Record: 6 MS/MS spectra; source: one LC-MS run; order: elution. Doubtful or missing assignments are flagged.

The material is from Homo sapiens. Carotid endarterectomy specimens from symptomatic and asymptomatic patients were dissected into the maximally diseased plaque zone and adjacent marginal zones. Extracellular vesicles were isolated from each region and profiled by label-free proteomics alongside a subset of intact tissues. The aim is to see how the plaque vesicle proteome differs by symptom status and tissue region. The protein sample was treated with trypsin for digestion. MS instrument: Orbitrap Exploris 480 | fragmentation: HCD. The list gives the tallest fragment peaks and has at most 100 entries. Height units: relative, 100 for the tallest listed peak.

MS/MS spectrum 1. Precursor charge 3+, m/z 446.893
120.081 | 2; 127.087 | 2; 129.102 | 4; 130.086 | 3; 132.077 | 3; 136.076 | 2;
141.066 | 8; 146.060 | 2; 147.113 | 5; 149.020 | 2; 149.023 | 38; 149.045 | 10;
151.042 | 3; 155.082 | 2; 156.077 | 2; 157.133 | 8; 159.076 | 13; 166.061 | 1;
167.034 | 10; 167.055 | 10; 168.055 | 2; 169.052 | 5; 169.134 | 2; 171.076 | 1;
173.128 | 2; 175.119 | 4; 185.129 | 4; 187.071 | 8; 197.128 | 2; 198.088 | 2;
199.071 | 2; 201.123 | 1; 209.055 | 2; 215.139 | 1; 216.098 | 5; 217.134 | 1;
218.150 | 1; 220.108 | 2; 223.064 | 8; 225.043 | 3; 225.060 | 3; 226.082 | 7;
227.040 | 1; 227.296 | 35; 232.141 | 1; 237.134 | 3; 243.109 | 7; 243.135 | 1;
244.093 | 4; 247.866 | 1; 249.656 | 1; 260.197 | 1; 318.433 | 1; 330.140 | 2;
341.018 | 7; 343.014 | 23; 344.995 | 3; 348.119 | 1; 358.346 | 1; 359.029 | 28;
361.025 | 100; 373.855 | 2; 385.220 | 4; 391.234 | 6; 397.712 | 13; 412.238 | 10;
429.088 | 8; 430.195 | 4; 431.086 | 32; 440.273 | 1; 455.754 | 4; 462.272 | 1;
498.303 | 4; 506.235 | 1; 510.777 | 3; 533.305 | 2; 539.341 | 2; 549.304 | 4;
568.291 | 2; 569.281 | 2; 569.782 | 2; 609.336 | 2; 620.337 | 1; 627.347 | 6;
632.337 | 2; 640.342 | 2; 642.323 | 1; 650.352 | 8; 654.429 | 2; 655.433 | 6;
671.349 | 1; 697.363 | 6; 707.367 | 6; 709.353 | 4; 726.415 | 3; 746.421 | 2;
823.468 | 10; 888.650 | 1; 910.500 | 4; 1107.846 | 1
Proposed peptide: GENQSPVELHTK
Probability correct: 0.90
Modified residues: none; Chemical formula: C56H91N17O21; Explained intensity: 14%; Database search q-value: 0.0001
Interpreted peaks: 129.102 y1-H2O | 130.086 y1-NH3 | 147.113 y1 | 159.076 a2 | 187.071 b2 | 249.656 y4++ | 385.220 y3 | 412.238 y7++ | 455.754 y8++ | 498.303 y4 | 510.777 y9-H2O++ | 568.291 y10-NH3++ | 609.336 y5-H2O | 627.347 y5 | 726.415 y6 | 823.468 y7 | 910.500 y8

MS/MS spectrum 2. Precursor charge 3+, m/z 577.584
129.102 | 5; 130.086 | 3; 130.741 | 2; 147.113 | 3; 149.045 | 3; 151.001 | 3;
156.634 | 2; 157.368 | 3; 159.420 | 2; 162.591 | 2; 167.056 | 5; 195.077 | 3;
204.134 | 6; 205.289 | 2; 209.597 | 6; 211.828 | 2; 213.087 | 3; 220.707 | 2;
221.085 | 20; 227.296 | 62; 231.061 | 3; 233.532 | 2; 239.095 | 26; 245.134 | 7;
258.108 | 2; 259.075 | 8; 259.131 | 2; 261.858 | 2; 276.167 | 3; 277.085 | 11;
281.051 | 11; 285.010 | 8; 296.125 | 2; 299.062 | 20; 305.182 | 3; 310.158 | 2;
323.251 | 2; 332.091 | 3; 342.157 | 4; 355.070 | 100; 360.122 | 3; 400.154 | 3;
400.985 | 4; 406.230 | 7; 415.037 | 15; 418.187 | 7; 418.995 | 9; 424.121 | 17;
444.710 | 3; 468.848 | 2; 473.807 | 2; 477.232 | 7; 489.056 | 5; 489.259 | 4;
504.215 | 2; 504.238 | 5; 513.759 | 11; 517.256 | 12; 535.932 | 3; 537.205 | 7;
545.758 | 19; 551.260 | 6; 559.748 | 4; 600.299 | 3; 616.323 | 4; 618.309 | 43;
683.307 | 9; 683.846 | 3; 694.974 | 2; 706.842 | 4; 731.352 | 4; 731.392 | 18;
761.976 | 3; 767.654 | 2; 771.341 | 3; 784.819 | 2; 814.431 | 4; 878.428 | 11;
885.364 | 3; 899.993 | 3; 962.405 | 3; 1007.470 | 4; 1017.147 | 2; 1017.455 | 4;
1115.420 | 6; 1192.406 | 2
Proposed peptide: RNM(+15.99)VVDDDSPEM(+15.99)YK
Probability correct: 0.90
Modified residues: oxidation on M3 and oxidation on M12; Chemical formula: C70H111N19O28S2; Explained intensity: 11%; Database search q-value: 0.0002
Interpreted peaks: 129.102 y1-H2O | 130.086 y1-NH3 | 147.113 y1 | 209.597 b3++ | 259.131 b4++ | 310.158 y5-CH4SO++ | 342.157 y5++ | 418.187 b3 | 489.259 a4 | 517.256 b4 | 616.323 b5 | 683.307 y5 | 731.352 b6 | 885.364 y7 | 1115.420 y9
Probable co-eluting peptide: M(+15.99)EM(+15.99)LPDTTGK [z=2] - 204.134 y2 | 277.085 b2 | 305.182 y3 | 406.230 y4 | 424.121 b3 | 537.205 b4 | 618.309 y6 | 731.392 y7 | 878.428 y8 | 1007.470 y9

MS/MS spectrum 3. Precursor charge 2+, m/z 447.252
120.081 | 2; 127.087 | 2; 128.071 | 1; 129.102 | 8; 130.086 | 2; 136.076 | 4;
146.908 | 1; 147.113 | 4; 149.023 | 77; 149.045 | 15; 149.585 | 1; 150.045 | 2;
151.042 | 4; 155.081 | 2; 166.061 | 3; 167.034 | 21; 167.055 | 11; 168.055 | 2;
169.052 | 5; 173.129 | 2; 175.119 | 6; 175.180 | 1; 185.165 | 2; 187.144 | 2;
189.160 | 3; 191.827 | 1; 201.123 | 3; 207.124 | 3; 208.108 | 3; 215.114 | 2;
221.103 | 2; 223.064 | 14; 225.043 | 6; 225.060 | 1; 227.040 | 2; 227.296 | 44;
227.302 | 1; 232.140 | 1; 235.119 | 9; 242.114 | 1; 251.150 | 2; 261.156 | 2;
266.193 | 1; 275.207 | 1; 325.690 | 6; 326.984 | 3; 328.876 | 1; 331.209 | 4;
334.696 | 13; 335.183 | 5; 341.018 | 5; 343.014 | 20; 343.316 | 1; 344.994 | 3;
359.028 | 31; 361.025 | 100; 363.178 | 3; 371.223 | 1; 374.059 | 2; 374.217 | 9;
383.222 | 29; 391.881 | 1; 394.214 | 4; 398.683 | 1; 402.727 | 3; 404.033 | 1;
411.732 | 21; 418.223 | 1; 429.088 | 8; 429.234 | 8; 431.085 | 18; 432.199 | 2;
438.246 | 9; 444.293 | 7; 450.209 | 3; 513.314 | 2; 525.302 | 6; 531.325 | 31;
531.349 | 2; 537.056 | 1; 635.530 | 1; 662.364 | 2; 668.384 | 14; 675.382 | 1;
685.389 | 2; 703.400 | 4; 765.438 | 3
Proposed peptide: HPQVSLGR
Probability correct: 0.70
Also possible: HPQSVLGR (0.15)
Interpreted peaks for the first candidate: 175.119 y1 | 207.124 a2 | 215.114 y2-NH3 | 232.140 y2 | 235.119 b2 | 335.183 a3 | 363.178 b3 | 438.246 parent-H2O++ | 513.314 y5-H2O | 531.325 y5 | 662.364 b6

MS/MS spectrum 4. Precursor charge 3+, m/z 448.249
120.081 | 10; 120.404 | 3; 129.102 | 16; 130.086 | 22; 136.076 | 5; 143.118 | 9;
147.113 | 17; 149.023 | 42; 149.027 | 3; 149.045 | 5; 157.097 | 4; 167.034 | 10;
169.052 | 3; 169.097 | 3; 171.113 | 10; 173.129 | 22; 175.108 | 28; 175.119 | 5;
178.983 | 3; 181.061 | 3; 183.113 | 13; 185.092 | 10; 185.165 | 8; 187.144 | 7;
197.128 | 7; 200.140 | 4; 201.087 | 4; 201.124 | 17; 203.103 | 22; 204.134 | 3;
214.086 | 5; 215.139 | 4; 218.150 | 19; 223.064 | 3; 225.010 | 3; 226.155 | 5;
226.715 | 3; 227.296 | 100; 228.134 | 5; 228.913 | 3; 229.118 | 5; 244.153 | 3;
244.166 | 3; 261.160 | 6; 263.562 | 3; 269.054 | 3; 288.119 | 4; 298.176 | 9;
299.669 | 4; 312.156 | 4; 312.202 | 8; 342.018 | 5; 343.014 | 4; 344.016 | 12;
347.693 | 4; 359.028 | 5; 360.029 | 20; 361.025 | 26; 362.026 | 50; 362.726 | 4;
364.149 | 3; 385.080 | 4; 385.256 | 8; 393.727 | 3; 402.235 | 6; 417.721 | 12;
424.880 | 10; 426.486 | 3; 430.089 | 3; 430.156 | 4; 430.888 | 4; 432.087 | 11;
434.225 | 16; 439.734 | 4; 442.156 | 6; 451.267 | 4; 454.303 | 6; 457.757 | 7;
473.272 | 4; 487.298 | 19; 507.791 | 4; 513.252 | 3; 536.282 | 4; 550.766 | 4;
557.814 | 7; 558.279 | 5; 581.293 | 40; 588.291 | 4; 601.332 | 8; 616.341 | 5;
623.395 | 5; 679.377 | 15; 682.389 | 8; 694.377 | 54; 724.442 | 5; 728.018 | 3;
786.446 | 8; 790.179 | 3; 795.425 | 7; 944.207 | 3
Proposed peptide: EVTVQGLEPSRK
Probability correct: 0.90
Modified residues: none; Chemical formula: C57H99N17O20; Explained intensity: 14%; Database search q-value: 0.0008
Interpreted peaks: 129.102 y1-H2O | 130.086 y1-NH3 | 147.113 y1 | 201.124 a2 | 229.118 b2 | 244.153 y4++ | 299.669 y5-H2O++ | 312.156 b3-H2O | 393.727 y7++ | 457.757 y8++ | 487.298 y4 | 557.814 y10++ | 616.341 y5 | 786.446 y7
Probable co-eluting peptide: TTIFTDAK [z=2] - 203.103 b2 | 218.150 y2 | 434.225 y4 | 581.293 y5 | 694.377 y6 | 795.425 y7

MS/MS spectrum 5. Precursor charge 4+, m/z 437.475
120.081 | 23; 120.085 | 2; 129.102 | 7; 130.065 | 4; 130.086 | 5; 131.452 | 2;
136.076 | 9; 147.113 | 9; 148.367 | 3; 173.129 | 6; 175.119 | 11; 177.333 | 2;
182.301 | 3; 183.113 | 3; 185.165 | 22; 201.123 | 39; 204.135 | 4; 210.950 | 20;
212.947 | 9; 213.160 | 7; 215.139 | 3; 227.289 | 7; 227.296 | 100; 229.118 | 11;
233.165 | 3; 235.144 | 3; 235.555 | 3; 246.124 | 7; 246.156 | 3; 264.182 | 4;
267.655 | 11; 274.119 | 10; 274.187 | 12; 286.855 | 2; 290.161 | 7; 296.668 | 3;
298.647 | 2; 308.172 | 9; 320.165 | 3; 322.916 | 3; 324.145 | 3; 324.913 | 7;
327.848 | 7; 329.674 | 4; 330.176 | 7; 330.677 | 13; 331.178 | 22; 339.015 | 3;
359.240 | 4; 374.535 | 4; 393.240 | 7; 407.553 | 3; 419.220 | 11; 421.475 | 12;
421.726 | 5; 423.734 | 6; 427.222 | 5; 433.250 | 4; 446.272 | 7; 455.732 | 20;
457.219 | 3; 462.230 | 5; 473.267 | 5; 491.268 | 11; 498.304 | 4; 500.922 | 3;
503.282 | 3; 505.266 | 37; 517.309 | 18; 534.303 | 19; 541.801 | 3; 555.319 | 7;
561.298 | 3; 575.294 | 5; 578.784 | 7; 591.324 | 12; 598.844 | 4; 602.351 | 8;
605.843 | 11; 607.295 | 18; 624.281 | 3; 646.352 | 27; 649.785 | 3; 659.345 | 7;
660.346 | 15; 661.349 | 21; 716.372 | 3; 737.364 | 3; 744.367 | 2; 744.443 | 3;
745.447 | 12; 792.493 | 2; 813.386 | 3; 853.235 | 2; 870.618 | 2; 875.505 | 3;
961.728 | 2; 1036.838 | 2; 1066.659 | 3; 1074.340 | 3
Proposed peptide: IRIDAM(+15.99)HGVM(+15.99)GPYVR
Probability correct: 0.99
Modified residues: oxidation on M6 and oxidation on M10; Chemical formula: C75H123N23O21S2; Explained intensity: 23%; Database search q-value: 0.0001
Interpreted peaks: 136.076 imm Y | 175.119 y1 | 267.655 y4++ | 274.187 y2 | 419.220 y7++ | 421.475 parent-CH4SO++++ | 421.726 parent-CH4SO++++ iso1 | 427.222 b7++ | 455.732 b8++ | 498.304 b4 | 505.266 b9++ | 534.303 y4 | 578.784 b10++ | 591.324 y5 | 607.295 b11++ | 716.372 b6

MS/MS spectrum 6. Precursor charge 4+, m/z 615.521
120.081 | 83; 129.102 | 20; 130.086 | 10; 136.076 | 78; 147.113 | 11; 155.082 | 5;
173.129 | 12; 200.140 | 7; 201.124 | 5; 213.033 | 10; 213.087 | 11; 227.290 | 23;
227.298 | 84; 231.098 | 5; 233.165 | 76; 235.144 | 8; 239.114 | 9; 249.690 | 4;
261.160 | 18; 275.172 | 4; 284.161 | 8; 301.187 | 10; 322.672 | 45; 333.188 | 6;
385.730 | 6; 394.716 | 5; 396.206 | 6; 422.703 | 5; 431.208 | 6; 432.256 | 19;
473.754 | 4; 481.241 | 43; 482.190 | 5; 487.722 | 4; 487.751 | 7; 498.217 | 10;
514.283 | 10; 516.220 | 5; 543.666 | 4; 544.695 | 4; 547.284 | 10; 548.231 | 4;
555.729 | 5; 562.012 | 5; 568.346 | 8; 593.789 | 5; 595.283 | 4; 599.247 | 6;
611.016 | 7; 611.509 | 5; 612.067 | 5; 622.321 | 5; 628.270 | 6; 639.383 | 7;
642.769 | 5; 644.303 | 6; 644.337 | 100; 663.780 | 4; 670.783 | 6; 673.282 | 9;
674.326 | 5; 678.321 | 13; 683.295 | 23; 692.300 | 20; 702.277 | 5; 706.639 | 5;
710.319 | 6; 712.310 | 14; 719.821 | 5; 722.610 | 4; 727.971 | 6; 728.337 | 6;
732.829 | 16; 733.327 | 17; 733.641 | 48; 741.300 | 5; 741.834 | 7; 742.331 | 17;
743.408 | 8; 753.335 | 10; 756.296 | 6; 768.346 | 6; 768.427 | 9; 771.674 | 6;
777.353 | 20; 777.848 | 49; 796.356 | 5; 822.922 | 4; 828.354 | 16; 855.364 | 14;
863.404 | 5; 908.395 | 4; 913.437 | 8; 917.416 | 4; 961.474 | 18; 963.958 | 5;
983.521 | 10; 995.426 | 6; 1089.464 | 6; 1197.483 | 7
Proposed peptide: FIYENHPDVFSDSSM(+15.99)DHFQK
Probability correct: 0.90
Modified residues: oxidation on M15; Chemical formula: C110H151N27O36S; Explained intensity: 34%; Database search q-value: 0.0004
Interpreted peaks: 120.081 imm F | 129.102 y1-H2O | 130.086 y1-NH3 | 136.076 imm Y | 147.113 y1 | 233.165 a2 | 261.160 b2 | 275.172 y2 | 498.217 y8++ | 555.729 y9++ | 599.247 y10++ | 611.016 parent-H2O++++ | 663.780 y11-H2O++ | 674.326 y5 | 732.829 b12++ | 733.327 b12++ iso1 | 733.641 y18+++ | 796.356 y14-CH4SO++ | 828.354 y14++ | 908.395 y7 | 995.426 y8 | 1197.483 y10